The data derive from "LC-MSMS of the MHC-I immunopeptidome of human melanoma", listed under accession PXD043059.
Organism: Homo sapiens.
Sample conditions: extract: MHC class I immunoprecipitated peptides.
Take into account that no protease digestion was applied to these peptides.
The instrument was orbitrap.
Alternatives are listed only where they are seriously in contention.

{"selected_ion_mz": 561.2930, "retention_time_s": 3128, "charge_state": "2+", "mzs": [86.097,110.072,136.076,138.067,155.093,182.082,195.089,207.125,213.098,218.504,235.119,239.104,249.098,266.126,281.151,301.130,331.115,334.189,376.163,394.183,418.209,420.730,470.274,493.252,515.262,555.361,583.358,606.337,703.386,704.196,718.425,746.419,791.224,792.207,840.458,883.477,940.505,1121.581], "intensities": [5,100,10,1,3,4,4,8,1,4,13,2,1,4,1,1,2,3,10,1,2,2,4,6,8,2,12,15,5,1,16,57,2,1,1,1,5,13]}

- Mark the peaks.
  182.082 y(1)
239.104 y(2)
376.163 y(3)
470.274 b(4)
583.358 b(5)
746.419 b(6)
883.477 b(7)
940.505 b(8)
555.361 a(5)
718.425 a(6)
1121.581 prec
195.089 int. HG
301.130 int. YH
86.097 Imm-L/I
110.072 Imm-H
136.076 Imm-Y

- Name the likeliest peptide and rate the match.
  RLAELYHGY, probability 99%
Probable second peptide in the scan: HQQVIPHVY (2+, m/z 560.80): b(2) 266.126, y(2) 281.151, b(3) 394.183, y(3) 418.209, b(4) 493.252, y(4) 515.262, b(5) 606.337, b(6) 703.386